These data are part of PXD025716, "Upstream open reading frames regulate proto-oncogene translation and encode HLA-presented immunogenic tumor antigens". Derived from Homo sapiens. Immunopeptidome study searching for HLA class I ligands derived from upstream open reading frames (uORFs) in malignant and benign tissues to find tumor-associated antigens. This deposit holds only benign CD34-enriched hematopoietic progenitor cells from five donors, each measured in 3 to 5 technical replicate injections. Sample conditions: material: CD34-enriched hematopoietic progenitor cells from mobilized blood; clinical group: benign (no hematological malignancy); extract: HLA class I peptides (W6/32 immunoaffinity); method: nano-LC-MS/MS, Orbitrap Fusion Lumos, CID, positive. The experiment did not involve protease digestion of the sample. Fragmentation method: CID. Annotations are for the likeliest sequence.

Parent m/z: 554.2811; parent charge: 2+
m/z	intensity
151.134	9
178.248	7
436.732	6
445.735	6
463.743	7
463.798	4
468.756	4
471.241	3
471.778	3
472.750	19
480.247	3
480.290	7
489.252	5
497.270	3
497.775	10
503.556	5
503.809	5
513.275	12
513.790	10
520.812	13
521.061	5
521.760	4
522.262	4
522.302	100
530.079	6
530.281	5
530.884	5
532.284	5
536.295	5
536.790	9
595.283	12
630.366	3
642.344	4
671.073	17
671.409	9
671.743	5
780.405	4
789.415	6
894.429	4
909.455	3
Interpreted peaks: 463.743 = b9++, 513.275 = b5, 595.283 = y5, 780.405 = b8-NH3, 894.429 = y8, 909.455 = b9-NH3
ID: GRIADRGAEY (confidence 0.90)
Mods: none; Formula: C46H74N16O16; Explained intensity: 12%; From protein: Splicing factor 3B subunit 1 (SF3B1, O75533); Position in protein: 1040-1049; Taxon: Homo sapiens; Observed mass: 1106.548 Da